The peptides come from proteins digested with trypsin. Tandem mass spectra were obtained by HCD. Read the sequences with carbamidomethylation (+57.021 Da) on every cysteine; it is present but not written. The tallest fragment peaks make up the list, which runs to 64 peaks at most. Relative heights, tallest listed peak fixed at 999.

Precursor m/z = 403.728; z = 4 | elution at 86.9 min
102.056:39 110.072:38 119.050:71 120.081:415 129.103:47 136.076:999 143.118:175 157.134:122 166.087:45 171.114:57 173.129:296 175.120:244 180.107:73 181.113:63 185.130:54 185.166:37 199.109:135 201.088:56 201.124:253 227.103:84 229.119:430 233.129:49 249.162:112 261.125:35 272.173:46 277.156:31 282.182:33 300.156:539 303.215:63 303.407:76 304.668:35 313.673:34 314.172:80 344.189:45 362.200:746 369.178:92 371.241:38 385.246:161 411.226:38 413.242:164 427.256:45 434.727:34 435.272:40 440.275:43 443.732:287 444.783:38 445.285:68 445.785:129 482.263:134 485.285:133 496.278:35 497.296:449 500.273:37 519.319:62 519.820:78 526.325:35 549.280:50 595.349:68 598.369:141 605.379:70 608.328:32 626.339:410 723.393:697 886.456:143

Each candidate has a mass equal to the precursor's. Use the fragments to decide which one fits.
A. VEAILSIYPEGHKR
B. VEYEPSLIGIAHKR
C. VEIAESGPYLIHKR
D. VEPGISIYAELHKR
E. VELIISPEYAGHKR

The answer is A. Matches (b and y ions) = 15 for A, 4 for B, 5 for C, 5 for D and 5 for E.

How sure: 99%
Fragment annotation: immonium E = 102.056, immonium H = 110.072, immonium Y = 136.076, int(AI-CO) = 157.134, y(1) = 175.120, int(AI) = 185.130, int(PE-CO) = 199.109, int(EA) = 201.088, a(2) = 201.124, int(PE) = 227.103, b(2) = 229.119, int(YP-CO) = 233.129, int(IY-CO) = 249.162, int(YP) = 261.125, int(IY) = 277.156, b(3) = 300.156, y(2) = 303.215, y(5)-H2O(2+) = 304.668, y(5)(2+) = 313.673, int(EAI) = 314.172, y(6)(2+) = 362.200, a(4) = 385.246, b(4) = 413.242, int(EAIL) = 427.256, y(7)-H2O(2+) = 434.727, y(3) = 440.275, y(7)(2+) = 443.732, y(4) = 497.296, y(8)(2+) = 500.273, b(5) = 526.325, int(PEGHK) = 549.280, b(6)-H2O = 595.349, y(5)-H2O = 608.328, y(5) = 626.339, y(6) = 723.393, y(7) = 886.456